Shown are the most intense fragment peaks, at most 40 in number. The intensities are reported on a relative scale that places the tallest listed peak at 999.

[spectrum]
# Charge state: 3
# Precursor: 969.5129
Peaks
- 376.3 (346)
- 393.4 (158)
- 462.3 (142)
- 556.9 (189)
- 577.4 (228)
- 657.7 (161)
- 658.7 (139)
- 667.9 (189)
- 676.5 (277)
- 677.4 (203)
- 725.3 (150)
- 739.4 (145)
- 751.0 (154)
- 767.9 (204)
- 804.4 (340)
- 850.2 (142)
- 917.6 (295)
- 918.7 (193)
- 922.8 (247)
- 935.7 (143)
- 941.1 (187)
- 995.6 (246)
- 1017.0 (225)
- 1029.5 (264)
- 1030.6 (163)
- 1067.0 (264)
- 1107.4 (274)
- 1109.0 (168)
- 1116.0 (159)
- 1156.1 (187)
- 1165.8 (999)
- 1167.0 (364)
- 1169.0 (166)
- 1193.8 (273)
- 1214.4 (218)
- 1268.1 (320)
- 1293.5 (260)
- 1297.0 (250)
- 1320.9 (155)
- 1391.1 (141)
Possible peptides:
  (tmt)-GYMGIATDFDLQGDYILQVNSK(tmt): 90%
Modified residues: a TMT 6/10/11-plex tag on the N-terminus and a TMT 6/10/11-plex tag on K22
Elemental formula: C125[13C]8H206N28[15N]2O40S
Monoisotopic mass: 2905.4937 Da
Precursor error: +8.0 ppm
Observed mass: 2905.517 Da
Stretches of unproven order: G1-T7, D8-D14, Y15-I16, L17-Q18, N20-S21
Ions assigned: 1165.8 [b19++] | 376.3 [y1] | 804.4 [y5 or y12++] | 917.6 [y6] | 676.5 [y4] | 1193.8 [y8] | 995.6 [b16++] | 577.4 [y3] | 918.7 [y6 13C] | 1116.0 [b18++] | 462.3 [b7++]

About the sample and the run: Sample origin: Drosophila melanogaster. The sample: material: mature oocytes and activated unfertilized eggs (mixed in TMT set); extract: global proteome (high-pH reversed-phase fractions combined); mixed conditions: control and calcineurin-perturbed germline, oocyte and activated egg. The peptides result from digestion with trypsin. Spectra were acquired on Orbitrap Fusion. The fragment scans are low resolution (about ±0.5 m/z).